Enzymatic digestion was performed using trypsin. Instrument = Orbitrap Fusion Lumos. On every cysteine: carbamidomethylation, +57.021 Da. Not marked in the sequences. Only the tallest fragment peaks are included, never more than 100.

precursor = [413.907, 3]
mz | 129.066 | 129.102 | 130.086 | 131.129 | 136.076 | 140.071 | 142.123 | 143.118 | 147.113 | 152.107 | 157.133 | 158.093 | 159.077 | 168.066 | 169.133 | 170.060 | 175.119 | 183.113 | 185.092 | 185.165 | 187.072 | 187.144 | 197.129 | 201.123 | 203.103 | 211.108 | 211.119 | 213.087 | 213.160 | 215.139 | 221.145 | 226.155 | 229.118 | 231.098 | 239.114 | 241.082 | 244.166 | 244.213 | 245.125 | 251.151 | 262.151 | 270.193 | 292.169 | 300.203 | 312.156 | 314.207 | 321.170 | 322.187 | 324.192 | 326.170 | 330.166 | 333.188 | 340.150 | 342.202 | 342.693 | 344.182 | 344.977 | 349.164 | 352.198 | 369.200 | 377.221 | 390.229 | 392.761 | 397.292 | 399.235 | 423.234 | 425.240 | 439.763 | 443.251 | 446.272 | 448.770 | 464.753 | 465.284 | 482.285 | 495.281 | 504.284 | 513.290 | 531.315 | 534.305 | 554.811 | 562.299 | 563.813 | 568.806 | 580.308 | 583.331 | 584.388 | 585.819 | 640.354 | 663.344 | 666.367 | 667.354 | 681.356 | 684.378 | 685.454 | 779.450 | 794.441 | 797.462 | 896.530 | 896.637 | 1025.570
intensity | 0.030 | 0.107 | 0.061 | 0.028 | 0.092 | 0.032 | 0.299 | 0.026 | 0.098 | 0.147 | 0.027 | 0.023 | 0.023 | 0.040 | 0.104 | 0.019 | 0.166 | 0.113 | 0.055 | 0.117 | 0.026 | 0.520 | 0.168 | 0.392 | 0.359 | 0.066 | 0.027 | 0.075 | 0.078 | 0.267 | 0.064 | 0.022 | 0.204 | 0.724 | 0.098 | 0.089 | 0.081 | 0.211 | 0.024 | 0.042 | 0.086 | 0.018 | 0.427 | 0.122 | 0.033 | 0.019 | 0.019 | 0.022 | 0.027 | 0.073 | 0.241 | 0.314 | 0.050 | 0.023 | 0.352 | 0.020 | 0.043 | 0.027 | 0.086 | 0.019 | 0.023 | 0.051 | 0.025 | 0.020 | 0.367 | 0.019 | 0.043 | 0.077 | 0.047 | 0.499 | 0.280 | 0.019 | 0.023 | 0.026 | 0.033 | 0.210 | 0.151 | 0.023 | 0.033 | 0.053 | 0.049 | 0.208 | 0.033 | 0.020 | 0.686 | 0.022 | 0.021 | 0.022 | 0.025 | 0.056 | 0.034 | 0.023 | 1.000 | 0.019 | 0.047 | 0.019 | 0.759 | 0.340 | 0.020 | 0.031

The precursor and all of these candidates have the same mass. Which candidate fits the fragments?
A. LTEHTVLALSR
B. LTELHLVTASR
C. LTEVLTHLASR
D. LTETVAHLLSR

Answer: C (LTEVLTHLASR).

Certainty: secure
Annotated peaks:
158.093  y(1)-NH3
159.077  int AS
175.119  y(1)
185.165  int VL-CO
187.144  a(2)
197.129  b(2)-H2O
201.123  int EV-CO
203.103  int TE-CO
211.108  int EV-H2O
211.119  int TH-CO
213.087  int TE-H2O
213.160  int VL
215.139  b(2)
229.118  int EV
231.098  int TE
239.114  int TH
245.125  y(2)-NH3
251.151  int HL
262.151  y(2)
292.169  y(5)^2+
312.156  int TEV-H2O
314.207  int VLT
322.187  int HLA
324.192  int EVL-H2O
326.170  b(3)-H2O
330.166  int TEV
333.188  y(3)
342.202  int EVL
342.693  y(6)^2+
344.182  b(3)
352.198  int LTH
390.229  y(7)-H2O^2+
399.235  y(7)^2+
423.234  int THLA
425.240  b(4)-H2O
439.763  y(8)-H2O^2+
443.251  b(4)
446.272  y(4)
448.770  y(8)^2+
465.284  int LTHL
504.284  y(9)-H2O^2+
513.290  y(9)^2+
554.811  y(10)-H2O^2+
563.813  y(10)^2+
583.331  y(5)
666.367  y(6)-H2O
667.354  y(6)-NH3
684.378  y(6)
779.450  y(7)-H2O
794.441  b(7)
797.462  y(7)
896.530  y(8)
1025.570  y(9)